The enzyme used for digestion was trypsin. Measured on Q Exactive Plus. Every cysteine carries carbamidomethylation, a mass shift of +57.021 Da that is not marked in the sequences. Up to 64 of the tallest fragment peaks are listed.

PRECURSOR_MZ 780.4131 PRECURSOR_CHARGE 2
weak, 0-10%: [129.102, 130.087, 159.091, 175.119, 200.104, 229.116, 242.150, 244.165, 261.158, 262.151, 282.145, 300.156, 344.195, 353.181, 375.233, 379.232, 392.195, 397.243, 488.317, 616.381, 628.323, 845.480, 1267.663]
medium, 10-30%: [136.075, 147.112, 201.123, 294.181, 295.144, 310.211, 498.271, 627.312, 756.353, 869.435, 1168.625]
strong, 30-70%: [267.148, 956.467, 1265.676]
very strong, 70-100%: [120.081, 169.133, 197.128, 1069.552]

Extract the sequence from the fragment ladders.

The uncharged mass of the precursor at m/z 780.4131 (2+) is 1558.812 Da.

Beginning at water plus a proton (19.018), read the y ions from the C-terminus:
y1 147.112: +128.094 = K
y2 294.181: +147.069 = F
y4 498.271: +204.090 = a gap that could be F + G
y5 627.312: +129.041 = E
y6 756.353: +129.041 = E
y7 869.435: +113.082 = L/I
y8 956.467: +87.032 = S
y9 1069.552: +113.085 = L/I
y10 1168.625: +99.073 = V
y11 1265.676: +97.051 = P
What remains between the final y ion and the whole peptide (MH+)? 294.14 = a mass that would fit F + F

Reading from the N-terminal end, the b series starts at a proton (1.007):
b2 295.144: +294.137 = a mass that would fit F + F
b3 392.195: +97.051 = P

These steps get as far as <gap 294.137>PVLSLEE<gap 204.090>FK, leaving the gaps open. L = Leu or Ile.

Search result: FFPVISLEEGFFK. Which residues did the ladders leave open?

Gap 294.137 -> FF (294.137)
Gap 204.090 -> GF (204.090)
Peptide mass: 1558.807 Da (calculated).

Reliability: firm
Fragment matches: 120.08 (immonium F), 169.13 (int(PV-CO)), 197.13 (int(PV)), 1069.55 (y(9)), 956.47 (y(8)), 267.15 (a(2)), 1265.68 (y(11)), 310.21 (int(PVI)), 295.14 (b(2)), 147.11 (y(1)), 756.35 (y(6)), 627.31 (y(5)), 498.27 (y(4)), 1168.63 (y(10)), 294.18 (y(2)), 869.44 (y(7)), 201.12 (int(IS)), 129.10 (y(1)-H2O), 397.24 (int(PVIS)), 392.20 (b(3)), 130.09 (y(1)-NH3), 344.20 (int(FPV))